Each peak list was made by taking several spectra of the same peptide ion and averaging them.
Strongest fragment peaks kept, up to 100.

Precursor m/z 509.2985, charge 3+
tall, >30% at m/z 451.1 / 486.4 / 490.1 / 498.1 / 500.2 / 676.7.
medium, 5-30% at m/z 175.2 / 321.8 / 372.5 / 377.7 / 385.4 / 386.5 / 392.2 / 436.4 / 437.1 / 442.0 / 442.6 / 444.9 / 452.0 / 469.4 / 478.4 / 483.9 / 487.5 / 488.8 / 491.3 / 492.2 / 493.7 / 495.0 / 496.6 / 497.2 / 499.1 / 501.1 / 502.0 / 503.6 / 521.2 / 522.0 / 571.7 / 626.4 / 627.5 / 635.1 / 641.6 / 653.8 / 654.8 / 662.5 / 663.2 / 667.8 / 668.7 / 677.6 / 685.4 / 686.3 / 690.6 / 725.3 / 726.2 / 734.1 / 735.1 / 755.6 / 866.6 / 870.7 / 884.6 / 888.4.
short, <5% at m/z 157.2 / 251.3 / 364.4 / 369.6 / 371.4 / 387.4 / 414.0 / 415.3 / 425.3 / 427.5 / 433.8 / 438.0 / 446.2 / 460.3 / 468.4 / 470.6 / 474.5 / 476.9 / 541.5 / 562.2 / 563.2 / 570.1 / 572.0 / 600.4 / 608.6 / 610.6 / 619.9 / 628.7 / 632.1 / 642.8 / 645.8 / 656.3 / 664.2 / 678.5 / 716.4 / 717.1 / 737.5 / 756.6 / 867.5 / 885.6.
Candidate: RTLDREELKPIR (99%)
Modified residues: none
Formula: C65H116N22O20
Theoretical neutral mass: 1524.8736 Da
Intensity explained: 33%
Cleavages seen: 8 of 11
Peak assignments:
* 676.7 = b11++
* 486.4 = b4
* 451.1 = b7++
* 685.4 = y11++
* 503.6 = precursor-H2O+++
* 521.2 = y8++
* 626.4 = y5
* 385.4 = y3
* 175.2 = y1
* 487.5 = b4 iso1
* 321.8 = b5++
* 442.0 = b7-H2O++
* 571.7 = b9++
* 627.5 = y5 iso1
* 884.6 = y7
* 755.6 = y6
* 371.4 = b3
* 756.6 = y6 iso1
* 885.6 = y7 iso1

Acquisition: The specimen is from Rattus norvegicus. Fragmentation used: CID. MS2 resolution: low (0.5 m/z tolerance).